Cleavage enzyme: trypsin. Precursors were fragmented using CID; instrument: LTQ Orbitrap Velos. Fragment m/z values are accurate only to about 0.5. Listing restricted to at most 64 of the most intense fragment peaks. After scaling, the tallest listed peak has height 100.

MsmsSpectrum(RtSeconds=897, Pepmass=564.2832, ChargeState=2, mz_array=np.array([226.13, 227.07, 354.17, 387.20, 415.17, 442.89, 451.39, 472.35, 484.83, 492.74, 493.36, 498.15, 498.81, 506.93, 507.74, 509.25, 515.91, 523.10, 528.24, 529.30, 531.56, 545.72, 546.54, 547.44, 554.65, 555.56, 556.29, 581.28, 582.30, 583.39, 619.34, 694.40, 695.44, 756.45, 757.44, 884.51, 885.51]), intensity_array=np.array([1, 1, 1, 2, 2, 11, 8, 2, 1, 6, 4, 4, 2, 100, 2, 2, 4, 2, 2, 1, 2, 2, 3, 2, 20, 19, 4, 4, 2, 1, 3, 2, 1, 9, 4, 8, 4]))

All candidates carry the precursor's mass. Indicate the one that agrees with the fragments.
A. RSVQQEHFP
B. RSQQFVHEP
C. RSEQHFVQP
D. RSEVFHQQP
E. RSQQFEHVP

D, RSEVFHQQP.

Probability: 98%
Peak assignments:
* 619.34 = b5
* 756.45 = b6
* 506.93 = b8^2
* 442.89 = y7^2 or b7^2
* 884.51 = y7 or b7
* 757.44 = b6 isotope